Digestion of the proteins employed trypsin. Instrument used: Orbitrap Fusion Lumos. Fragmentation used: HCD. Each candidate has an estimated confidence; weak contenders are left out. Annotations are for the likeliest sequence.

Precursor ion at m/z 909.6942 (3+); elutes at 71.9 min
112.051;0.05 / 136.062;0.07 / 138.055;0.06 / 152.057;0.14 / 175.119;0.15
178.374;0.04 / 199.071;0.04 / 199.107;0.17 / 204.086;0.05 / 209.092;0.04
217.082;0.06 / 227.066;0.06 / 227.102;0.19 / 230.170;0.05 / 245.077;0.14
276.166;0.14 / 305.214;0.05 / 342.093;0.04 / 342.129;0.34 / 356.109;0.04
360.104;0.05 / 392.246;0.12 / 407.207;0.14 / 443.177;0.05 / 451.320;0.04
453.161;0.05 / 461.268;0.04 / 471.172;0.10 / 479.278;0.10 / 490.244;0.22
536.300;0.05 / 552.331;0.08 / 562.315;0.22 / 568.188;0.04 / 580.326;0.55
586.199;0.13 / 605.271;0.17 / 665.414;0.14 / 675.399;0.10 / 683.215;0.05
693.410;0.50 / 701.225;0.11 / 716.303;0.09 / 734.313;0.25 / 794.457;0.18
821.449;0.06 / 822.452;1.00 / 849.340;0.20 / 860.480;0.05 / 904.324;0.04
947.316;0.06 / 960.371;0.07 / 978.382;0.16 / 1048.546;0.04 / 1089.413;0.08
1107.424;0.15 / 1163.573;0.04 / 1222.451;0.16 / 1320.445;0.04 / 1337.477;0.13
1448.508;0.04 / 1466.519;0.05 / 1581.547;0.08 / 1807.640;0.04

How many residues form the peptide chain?
Length: 20 residues.

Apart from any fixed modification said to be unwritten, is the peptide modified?
Yep: a TMTpro tag on the N-terminus and phosphorylation on T17.

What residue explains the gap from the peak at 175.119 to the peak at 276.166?
Taking the difference yields 101.047, in agreement with threonine (T), residue mass 101.048.

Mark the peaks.
mz,ion
175.12,y1
276.17,y2
407.21,y3
947.32,y7
392.25,b1
479.28,b2
580.33,b3
693.41,b4
822.45,b5
1048.55,b7
1163.57,b8
490.24,y4-H3PO4
605.27,y5-H3PO4
734.31,y6-H3PO4
849.34,y7-H3PO4
978.38,y8-H3PO4
1107.42,y9-H3PO4
1222.45,y10-H3PO4
1337.48,y11-H3PO4
1466.52,y12-H3PO4
1581.55,y13-H3PO4
1807.64,y15-H3PO4
904.32,y15-H3PO4 2+
461.27,b2-H2O
562.32,b3-H2O
675.40,b4-H2O
552.33,a3
665.41,a4
794.46,a5
199.11,internal EP-CO
209.09,internal EP-H2O
217.08,internal ED-CO
227.07,internal ED-H2O
227.10,internal EP
245.08,internal ED
342.09,internal DED-H2O
342.13,internal PED
360.10,internal DED
471.17,internal EPED
586.20,internal PEDED
701.23,internal PEDEDD
305.21,intact tag

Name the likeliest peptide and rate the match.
{"(tmtpro)-SSTLEPEDEDDEEDEDT(ph)MTR": "99%"}

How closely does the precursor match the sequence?
Computed m/z 909.6939, giving +0.3 ppm error.

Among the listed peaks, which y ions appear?
y1, y2, y3 and y7.